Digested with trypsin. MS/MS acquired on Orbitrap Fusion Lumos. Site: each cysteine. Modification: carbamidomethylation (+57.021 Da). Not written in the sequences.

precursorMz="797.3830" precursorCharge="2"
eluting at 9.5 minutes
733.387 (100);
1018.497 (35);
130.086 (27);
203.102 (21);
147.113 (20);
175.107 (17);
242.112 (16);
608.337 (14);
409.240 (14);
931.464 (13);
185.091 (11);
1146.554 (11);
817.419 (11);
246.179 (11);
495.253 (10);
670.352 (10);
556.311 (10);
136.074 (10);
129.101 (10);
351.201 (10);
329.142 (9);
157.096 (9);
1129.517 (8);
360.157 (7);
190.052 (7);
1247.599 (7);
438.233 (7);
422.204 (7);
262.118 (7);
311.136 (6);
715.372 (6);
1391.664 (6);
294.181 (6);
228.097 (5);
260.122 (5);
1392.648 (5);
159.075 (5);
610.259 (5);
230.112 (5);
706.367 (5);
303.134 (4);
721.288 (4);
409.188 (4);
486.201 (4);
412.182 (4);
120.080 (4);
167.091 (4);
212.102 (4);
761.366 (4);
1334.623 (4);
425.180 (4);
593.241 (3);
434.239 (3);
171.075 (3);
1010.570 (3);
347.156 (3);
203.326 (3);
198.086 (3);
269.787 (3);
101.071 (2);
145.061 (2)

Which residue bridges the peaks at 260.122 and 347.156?
The separation is 87.034, consistent with serine (S) at residue mass 87.032.

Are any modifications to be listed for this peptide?
No modification to report.

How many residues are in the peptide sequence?
Number of residues: 14.

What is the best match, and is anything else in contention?
TTGSTQSNFNFYVK [almost certain]

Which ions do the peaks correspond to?
ion	m/z
imm. Q	101.071
imm. F	120.080
y1-H2O	129.101
y1-NH3	130.086
imm. Y	136.074
internal GS	145.061
y1	147.113
internal TG	159.075
a2	175.107
b2-H2O	185.091
b2	203.102
internal TQ-H2O	212.102
internal TQ	230.112
b3-H2O	242.112
y2	246.179
b3	260.122
internal NF	262.118
internal FY	311.136
b4-H2O	329.142
b4	347.156
internal FNF	409.188
y3	409.240
internal NFY	425.180
y4	556.311
y5	670.352
y6	817.419
y7	931.464
y8	1018.497
y9-NH3	1129.517
y9	1146.554
y10	1247.599
y11	1334.623
y12	1391.664

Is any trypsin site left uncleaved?
No, none.

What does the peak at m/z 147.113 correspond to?
m/z 147.113, ion y1, the last residue (K), charge 1+.